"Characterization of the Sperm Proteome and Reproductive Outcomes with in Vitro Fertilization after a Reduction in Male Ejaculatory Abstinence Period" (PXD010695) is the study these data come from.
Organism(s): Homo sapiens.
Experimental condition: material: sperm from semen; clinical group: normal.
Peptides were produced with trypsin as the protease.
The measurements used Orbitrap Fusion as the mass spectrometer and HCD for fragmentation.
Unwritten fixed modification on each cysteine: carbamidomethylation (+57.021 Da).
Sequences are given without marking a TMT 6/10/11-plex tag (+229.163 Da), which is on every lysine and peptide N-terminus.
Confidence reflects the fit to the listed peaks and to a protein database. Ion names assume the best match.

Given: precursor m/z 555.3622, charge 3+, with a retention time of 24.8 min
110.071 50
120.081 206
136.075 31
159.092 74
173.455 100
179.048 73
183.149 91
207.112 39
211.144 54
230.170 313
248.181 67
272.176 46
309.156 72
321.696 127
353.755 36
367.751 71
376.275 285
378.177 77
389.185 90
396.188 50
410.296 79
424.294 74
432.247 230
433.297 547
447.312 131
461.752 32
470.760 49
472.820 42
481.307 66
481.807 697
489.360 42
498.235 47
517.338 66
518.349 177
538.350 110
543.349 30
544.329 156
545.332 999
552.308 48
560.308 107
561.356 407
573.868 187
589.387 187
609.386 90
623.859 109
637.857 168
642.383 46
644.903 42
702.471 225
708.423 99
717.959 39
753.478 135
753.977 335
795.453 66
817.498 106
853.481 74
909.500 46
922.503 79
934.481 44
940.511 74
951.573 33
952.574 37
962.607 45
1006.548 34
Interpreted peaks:
120.081	F immonium
230.170	cleaved tag
367.751	b2^2
376.275	y1
424.294	b3^2
447.312	y2
481.807	b4^2
518.349	y3
538.350	b5^2
573.868	b6^2
589.387	y4
609.386	b7^2
644.903	b8^2
702.471	y5
817.498	y6
962.607	b4
Best match: KFIDIAAAK (confidence 99%)
PTMs: only the fixed ones
Calculated mass: 1663.0641 Da
Error: +0.4 ppm
Source protein: DnaJ homolog subfamily C member 3 (DNAJC3, Q13217)
Precursor neutral mass: 1663.065 Da
Order not shown by the fragments: K1-F2